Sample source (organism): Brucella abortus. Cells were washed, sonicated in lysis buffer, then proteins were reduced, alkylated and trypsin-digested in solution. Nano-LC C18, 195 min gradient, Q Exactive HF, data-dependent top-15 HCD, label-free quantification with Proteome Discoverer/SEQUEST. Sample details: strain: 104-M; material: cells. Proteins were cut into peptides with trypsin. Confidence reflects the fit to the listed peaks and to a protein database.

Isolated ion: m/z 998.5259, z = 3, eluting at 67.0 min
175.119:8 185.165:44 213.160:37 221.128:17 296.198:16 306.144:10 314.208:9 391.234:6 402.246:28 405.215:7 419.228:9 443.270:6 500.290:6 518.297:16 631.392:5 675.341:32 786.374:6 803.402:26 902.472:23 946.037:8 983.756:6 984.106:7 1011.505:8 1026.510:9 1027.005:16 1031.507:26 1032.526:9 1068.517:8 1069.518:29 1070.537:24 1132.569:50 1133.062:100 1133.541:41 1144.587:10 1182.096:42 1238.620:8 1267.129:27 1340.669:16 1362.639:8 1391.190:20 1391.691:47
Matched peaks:
- 175.119: y1
- 185.165: a2
- 213.160: b2
- 296.198: b3-H2O
- 306.144: TFG internal
- 314.208: b3
- 402.246: y3
- 405.215: VTFG internal
- 419.228: TFGI internal
- 443.270: b4-H2O
- 500.290: b5-H2O
- 518.297: b5
- 631.392: b6
- 675.341: y6
- 786.374: y7-NH3
- 803.402: y7
- 902.472: y8
- 1026.510: y18++
- 1027.005: y18++ isotope
- 1031.507: y9
- 1144.587: y10
- 1182.096: y21++
- 1238.620: y22++
- 1267.129: y23++
- 1340.669: y24++
- 1391.190: y25++
- 1391.691: y25++ isotope
Likeliest peptide: IVTFGIVPDRPETGFGYIEVQGTDVQR, very likely, 90%
Modified residues: none
Elemental formula: C135H209N35O42
Precursor mass error: +8.8 ppm
Bonds covered: 13 of 26
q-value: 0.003
From protein: mannose-1-phosphate guanylyltransferase (BruAb2_0834, Q577F7)
Protein's organism: Brucella abortus
Neutral mass: 2992.556 Da
Order not fixed by the main ion series: I1-V2, V7-D9, R10-Y17, G22-D24, V25-Q26